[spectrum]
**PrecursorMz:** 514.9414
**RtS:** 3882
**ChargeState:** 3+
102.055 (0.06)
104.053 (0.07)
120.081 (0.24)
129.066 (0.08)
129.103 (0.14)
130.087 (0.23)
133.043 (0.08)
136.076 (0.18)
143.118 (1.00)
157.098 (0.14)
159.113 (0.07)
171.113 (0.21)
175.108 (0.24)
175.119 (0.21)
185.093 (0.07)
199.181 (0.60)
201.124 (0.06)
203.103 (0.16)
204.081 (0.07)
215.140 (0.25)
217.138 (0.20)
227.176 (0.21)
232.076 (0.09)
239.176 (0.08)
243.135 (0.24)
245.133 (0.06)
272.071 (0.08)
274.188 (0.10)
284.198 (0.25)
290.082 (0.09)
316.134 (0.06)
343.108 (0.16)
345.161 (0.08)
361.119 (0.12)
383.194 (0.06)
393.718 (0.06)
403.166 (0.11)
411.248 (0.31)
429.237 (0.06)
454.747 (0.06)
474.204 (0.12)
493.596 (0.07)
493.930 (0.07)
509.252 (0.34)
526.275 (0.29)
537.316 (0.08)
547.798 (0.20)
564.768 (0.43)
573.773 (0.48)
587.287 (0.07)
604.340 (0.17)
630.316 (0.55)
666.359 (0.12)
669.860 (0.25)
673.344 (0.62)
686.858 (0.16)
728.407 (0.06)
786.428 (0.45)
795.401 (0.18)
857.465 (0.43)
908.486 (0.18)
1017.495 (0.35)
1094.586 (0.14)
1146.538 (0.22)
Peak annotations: y1 (175.119), y2 (274.188), y3 (411.248), y4 (526.275), y5 (673.344), y6 (786.428), y6^2 (393.718), y7 (857.465), y7^2 (429.237), y8 (1017.495), y8^2 (509.252), y9 (1146.538), y9^2 (573.773), y10^2 (630.316), y11^2 (686.858), b2 (171.113), b3 (284.198), y9-H2O^2 (564.768), a2 (143.118), internal LI-CO (199.181), internal C(cam)A-CO (204.081), internal IE-CO (215.140), internal LI (227.176), internal C(cam)A (232.076), internal IE (243.135), internal EC(cam)-H2O (272.071), internal EC(cam) (290.082), internal EC(cam)A-H2O (343.108), internal C(cam)AL (345.161), internal EC(cam)A (361.119), internal IEC(cam) (403.166), internal IEC(cam)A (474.204), Imm-E (102.055), Imm-F (120.081), Imm-C(cam) (133.043)
Sequences that fit:
1. GLIIEC(cam)ALFDHVR [99%]
PTMs: carbamidomethylation on C6 | Molecular formula: C69H111N19O19S | Error: -0.0 ppm | Bonds covered: 11 of 12 | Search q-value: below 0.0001 | Measured neutral mass: 1541.802 Da
Probable co-eluting peptide: TTMISVLEESFRK, charge 3, m/z 514.27; its peaks: b2 (203.103), y4 (537.316), y5 (666.359), y6 (795.401), y7 (908.486), y9 (1094.586)

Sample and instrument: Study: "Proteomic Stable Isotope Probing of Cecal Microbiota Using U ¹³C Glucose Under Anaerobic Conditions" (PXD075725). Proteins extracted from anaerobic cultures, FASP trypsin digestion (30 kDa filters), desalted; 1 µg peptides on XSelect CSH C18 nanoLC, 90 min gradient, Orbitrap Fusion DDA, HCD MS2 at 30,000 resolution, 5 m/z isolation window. The protease used was trypsin. Fragmentation by HCD; spectra measured on Orbitrap Fusion Lumos.